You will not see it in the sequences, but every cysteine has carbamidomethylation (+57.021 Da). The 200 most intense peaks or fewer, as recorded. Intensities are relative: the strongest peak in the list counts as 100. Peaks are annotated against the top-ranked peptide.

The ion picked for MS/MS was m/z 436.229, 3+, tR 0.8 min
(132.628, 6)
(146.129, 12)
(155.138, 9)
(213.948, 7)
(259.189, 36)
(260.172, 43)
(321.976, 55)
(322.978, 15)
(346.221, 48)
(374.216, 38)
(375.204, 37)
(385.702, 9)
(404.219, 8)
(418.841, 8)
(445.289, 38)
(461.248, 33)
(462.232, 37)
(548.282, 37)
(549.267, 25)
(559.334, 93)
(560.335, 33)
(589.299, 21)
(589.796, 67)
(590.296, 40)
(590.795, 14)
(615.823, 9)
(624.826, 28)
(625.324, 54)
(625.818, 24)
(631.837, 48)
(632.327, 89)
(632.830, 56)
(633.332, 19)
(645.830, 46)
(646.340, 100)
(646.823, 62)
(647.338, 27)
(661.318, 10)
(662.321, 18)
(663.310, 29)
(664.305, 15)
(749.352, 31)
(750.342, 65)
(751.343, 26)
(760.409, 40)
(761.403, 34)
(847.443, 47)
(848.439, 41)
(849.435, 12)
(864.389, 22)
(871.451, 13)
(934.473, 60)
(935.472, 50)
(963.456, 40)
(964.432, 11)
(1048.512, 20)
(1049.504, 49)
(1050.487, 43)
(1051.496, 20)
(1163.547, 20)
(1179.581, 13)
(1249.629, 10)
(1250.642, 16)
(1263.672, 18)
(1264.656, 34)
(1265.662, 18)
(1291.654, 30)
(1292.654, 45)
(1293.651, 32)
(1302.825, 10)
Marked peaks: 259.189 (z2 +KK), 346.221 (z3 +S), 445.289 (z4 +V), 559.334 (z5 +N), 760.409 (z7 +NS), 847.443 (z8 +S), 934.473 (z9 +S), 1048.512 (z10 +N), 146.129 (c1 +K), 260.172 (c2 +N), 374.216 (c3 +N), 461.248 (c4 +S), 548.282 (c5 +S), 662.321 (c6 +N), 749.352 (c7 +S), 1049.504 (c10 +NVS), 589.299 (c11^2 +K), 661.318 (c6-H), 560.335 (z5 iso1), 935.472 (z9 iso1)
Likeliest peptide: KNNSSNSNVSKK
Chance of being right: 99%
Mods: none
Monoisotopic mass: 1305.6637 Da
Backbone bonds with an ion: 11 of 11
Neutral mass: 1305.665 Da

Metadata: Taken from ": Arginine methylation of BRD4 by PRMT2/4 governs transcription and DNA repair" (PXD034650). Sample from Homo sapiens. The sample: strain: HEK293T; material: Myc-BRD4 immunoprecipitate gel band; genotype: overexpression of Myc-BRD4. Proteins were proteolysed with trypsin. These are ETD spectra acquired on Orbitrap Fusion Lumos.